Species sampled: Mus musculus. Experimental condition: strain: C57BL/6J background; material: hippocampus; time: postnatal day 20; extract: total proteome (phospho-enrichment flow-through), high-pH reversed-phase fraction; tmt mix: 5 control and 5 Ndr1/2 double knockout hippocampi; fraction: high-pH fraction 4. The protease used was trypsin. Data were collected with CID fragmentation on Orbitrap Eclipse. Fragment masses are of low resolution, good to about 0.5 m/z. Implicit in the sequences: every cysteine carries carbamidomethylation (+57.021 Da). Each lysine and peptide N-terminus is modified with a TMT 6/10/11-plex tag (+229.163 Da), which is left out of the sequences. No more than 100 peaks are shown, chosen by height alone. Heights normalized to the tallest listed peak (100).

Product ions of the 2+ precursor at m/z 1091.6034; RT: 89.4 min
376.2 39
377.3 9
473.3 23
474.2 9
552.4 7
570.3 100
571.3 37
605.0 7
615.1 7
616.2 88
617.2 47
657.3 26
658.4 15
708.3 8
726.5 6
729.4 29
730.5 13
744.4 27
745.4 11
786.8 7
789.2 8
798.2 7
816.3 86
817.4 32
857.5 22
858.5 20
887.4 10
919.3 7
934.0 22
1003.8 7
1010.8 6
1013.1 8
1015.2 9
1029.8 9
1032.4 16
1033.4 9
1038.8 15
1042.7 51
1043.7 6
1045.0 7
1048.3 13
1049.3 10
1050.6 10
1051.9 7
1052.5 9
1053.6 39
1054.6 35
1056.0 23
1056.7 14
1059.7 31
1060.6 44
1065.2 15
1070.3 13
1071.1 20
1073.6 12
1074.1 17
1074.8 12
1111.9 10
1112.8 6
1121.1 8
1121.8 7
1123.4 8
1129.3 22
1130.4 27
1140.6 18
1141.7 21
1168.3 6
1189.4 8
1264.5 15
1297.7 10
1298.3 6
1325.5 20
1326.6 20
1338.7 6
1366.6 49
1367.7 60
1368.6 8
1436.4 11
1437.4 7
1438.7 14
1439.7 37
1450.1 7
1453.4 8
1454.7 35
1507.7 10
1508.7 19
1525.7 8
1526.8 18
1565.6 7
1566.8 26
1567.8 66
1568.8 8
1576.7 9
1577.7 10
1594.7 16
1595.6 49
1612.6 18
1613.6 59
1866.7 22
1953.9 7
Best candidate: SPSDLSPESPVLSSPPK - 99%
PTMs: only the fixed ones | Chemical formula: C91[13C]8H162N20[15N]2O32 | Precursor error: -0.6 ppm | Backbone bonds with an ion: 10 of 16 | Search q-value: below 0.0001 | Neutral mass: 2181.192 Da
Peak annotations:
* 376.2 = y1
* 377.3 = y1+i
* 473.3 = y2 or a3
* 552.4 = y3-H2O
* 570.3 = y3
* 571.3 = y3+i
* 616.2 = b4
* 617.2 = b4+i
* 657.3 = y4
* 726.5 = y5-H2O
* 729.4 = b5
* 730.5 = b5+i
* 744.4 = y5
* 745.4 = y5+i
* 798.2 = b6-H2O
* 816.3 = b6
* 817.4 = b6+i
* 857.5 = y6
* 1053.6 = y8
* 1129.3 = b9
* 1140.6 = y9
* 1325.5 = b11
* 1326.6 = b11+i
* 1366.6 = y11
* 1438.7 = b12
* 1507.7 = b13-H2O
* 1525.7 = b13
* 1566.8 = y13
* 1594.7 = b14-H2O
* 1612.6 = b14